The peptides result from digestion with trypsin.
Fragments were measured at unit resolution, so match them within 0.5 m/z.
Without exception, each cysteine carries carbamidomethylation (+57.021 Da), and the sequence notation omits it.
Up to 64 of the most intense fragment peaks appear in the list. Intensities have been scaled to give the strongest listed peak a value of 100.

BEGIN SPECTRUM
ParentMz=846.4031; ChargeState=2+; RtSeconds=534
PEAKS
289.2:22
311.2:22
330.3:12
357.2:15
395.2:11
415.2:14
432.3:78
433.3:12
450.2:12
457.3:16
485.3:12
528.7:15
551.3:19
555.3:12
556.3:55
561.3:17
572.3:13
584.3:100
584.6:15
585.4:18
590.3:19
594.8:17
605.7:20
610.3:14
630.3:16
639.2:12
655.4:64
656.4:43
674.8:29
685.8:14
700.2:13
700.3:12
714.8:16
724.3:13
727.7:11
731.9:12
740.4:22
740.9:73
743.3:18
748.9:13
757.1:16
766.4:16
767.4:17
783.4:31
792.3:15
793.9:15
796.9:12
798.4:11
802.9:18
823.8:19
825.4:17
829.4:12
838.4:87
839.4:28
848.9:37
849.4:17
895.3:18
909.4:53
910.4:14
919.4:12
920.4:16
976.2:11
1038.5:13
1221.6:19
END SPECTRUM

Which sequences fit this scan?
1. VINQEAQANYEAGER	0.99

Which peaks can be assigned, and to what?
y(4)-NH3 at 415.2; y(4) at 432.3; y(4) iso1 at 433.3; a(5) at 556.3; y(5) at 561.3; b(5) at 584.3; b(6) at 655.4; y(6) at 724.3; y(13)^2 at 740.4; b(7)-NH3 at 766.4; b(7) at 783.4; y(14)^2 at 796.9; y(7) at 838.4; y(7) iso1 at 839.4; y(8) at 909.4; y(8) iso1 at 910.4

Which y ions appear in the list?
y4, y5, y6, y7, y8, y13 and y14.

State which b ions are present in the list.
b5, b6 and b7.